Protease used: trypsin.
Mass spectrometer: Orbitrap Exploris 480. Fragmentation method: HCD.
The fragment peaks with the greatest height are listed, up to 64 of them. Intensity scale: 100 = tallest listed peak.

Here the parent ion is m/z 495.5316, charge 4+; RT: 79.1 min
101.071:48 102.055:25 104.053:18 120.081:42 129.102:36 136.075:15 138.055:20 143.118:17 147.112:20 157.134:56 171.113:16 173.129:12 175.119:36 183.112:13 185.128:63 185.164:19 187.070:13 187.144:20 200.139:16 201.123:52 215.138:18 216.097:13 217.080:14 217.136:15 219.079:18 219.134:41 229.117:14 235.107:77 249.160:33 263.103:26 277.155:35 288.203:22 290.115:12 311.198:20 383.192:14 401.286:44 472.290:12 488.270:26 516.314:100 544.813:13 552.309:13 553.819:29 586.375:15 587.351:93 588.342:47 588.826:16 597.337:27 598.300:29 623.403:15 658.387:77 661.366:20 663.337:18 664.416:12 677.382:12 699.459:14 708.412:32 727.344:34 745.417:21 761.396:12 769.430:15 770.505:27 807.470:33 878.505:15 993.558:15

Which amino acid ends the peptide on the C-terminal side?
That is arginine (R).

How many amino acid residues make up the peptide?
19 residues long.

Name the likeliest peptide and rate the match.
GKRPIAPDASLSQAADILR, 0.99

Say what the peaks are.
516.31: y4; 587.35: y5; 658.39: y6; 101.07: imm Q; 401.29: y3; 175.12: y1; 553.82: b11^2; 597.34: b12^2; 488.27: b10-H2O^2; 288.20: y2; 661.37: b13^2; 588.83: b12-NH3^2; 623.40: b6; 544.81: b11-H2O^2

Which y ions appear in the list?
y1, y2, y3, y4, y5 and y6.

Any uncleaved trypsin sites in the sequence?
1, located after K2.

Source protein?
Citrate synthase (citZ, Q1MGC6, Rhizobium johnstonii), residues 129 to 147; number of other genes with the same peptide: 1.